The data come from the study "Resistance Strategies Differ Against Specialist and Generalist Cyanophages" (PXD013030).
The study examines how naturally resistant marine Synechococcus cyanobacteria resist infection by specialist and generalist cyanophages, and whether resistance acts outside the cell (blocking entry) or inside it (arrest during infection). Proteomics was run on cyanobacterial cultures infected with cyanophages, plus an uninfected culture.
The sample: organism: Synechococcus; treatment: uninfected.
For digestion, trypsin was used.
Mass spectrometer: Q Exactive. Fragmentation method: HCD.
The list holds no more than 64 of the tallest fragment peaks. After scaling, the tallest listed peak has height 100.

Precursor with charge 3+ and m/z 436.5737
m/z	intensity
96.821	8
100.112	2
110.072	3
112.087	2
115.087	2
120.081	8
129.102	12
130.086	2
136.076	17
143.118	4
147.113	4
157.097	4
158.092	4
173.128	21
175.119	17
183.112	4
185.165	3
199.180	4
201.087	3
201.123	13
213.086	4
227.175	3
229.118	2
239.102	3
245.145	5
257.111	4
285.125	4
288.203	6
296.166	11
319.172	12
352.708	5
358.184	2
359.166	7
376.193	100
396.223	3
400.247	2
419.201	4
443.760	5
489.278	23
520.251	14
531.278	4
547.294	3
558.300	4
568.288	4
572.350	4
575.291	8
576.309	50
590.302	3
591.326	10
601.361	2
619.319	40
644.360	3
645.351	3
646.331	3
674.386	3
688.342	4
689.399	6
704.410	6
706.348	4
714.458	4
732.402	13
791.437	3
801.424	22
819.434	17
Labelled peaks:
- 175.119: y1 +R
- 319.172: y3 +GS
- 376.193: y4 +G
- 489.278: y5 +L
- 245.145: y5(2+)
- 576.309: y6 +S
- 689.399: y7 +L
- 419.201: b3 +FRD
- 520.251: b4 +T
- 619.319: b5 +V
- 732.402: b6 +L
- 819.434: b7 +S
- 158.092: y1-NH3
- 358.184: y4-H2O
- 359.166: y4-NH3
- 558.300: y6-H2O
- 801.424: b7-H2O
- 591.326: a5
- 704.410: a6
- 791.437: a7
- 173.128: internal-TV-CO
- 183.112: internal-TV-H2O
- 201.123: internal-TV
- 112.087: Imm-R-NH3
- 120.081: Imm-F
Potential peptides:
- FRDTVLSLGGSR, probability 99%
Modified residues: none
Molecular formula: C56H94N18O18
Monoisotopic mass: 1306.6993 Da
Precursor error: -0.1 ppm
Matched intensity: 70%
Bonds covered: 8 of 11
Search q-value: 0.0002
Observed mass: 1306.699 Da
Residues the ladder does not order: F1-D3, G10-S11